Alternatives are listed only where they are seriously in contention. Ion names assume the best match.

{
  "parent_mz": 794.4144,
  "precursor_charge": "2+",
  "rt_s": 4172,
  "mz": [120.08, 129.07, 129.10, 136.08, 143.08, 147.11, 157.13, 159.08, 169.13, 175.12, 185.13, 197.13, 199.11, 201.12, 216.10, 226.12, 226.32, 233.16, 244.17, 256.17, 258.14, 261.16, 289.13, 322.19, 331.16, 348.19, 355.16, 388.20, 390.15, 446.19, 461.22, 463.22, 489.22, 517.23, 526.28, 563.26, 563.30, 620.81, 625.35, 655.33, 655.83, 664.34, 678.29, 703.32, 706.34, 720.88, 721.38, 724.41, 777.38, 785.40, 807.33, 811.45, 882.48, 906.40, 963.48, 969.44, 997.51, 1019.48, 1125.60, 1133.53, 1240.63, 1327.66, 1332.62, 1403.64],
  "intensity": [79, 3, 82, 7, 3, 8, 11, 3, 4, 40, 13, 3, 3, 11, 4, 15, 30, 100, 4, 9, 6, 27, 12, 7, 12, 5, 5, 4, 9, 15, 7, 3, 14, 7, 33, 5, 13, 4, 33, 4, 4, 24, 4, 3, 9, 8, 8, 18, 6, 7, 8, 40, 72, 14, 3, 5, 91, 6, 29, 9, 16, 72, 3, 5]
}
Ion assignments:
- 120.08: imm F
- 159.08: int(AS)
- 175.12: y1
- 201.12: int(IS)
- 233.16: a2
- 256.17: int(VVG)
- 258.14: int(ASV)
- 261.16: b2
- 322.19: y2
- 331.16: int(SDK)
- 348.19: b3
- 446.19: int(SDKD)
- 463.22: b4
- 526.28: y4
- 563.30: y10²⁺
- 620.81: y11²⁺
- 625.35: y5
- 655.33: y12-H2O²⁺
- 655.83: y12-H2O²⁺ 13C
- 664.34: y12²⁺
- 706.34: b6
- 720.88: y13²⁺
- 721.38: y13²⁺ 13C
- 724.41: y6
- 777.38: b7
- 785.40: precursor-H2O²⁺
- 811.45: y7
- 882.48: y8
- 963.48: b9
- 997.51: y9
- 1125.60: y10
- 1240.63: y11
- 1327.66: y12
Hits:
1) FISDKDASVVGFFR: 99%
Molecular formula: C74H110N18O21
Cleavages seen: 12 of 13
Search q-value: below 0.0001
Protein: Protein disulfide-isomerase A3 (Pdia3, P11598)
Residues: 148-161
Stretches of unproven order: G11-F12

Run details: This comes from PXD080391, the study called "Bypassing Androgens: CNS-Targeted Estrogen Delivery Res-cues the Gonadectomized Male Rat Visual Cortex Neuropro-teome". The sample is from Rattus norvegicus. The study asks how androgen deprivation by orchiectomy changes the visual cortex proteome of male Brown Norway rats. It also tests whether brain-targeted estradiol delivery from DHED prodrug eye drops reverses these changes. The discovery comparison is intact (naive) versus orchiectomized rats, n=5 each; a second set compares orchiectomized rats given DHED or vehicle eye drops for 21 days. Protease: trypsin. MS used: Orbitrap Exploris 480.